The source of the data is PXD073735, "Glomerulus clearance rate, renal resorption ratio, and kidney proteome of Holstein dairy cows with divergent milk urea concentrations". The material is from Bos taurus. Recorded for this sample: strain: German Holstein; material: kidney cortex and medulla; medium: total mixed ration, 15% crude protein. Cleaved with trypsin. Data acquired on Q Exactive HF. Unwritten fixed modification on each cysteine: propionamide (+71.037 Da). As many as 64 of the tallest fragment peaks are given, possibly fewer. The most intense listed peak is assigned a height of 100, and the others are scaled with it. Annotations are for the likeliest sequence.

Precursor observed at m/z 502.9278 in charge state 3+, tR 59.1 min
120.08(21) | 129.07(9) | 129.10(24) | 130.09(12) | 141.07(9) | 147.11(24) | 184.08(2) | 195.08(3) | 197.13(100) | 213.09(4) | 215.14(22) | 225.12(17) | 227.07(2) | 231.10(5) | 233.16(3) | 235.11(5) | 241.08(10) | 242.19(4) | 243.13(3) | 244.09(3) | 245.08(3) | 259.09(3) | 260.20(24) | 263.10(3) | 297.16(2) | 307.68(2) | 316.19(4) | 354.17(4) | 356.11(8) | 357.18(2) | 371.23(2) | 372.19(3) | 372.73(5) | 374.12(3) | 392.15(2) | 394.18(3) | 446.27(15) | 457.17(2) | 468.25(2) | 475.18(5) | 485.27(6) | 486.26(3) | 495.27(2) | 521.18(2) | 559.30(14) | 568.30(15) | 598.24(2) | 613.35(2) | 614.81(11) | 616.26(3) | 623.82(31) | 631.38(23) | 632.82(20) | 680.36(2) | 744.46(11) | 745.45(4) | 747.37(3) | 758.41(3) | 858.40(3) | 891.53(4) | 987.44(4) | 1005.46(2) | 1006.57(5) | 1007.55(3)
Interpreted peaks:
147.11 y1
260.20 y2
631.38 y5
316.19 y5^2
744.46 y6
372.73 y6^2
891.53 y7
446.27 y7^2
568.30 y9^2
632.82 y10^2
243.13 b2
129.10 y1-18
130.09 y1-17
242.19 y2-18
371.23 y3-18
485.27 y4-18
307.68 y5-17^2
495.27 y8-17^2
559.30 y9-18^2
623.82 y10-18^2
680.36 y11-18^2
225.12 b2-18
354.17 b3-18
598.24 b5-18
858.40 b7-18
215.14 a2
227.07 int ED-18
231.10 int EE-28
235.11 int DF-28
241.08 int EE-18
244.09 int NE
245.08 int ED
259.09 int EE
263.10 int DF
357.18 int NEL
372.19 int KNE
392.15 int EDF
521.18 int EEDF
120.08 imm. F
Potential peptides: {"ELEEDFIKNELK": 0.99}
Chemical formula: C67H107N15O24 | Calculated mass: 1505.7613 Da | Precursor error: +0.2 ppm | Matched intensity: 64% | Bonds covered: 7 of 11 | Observed mass: 1505.762 Da | Order taken from the database: E1-L2, E4-D5, K8-E10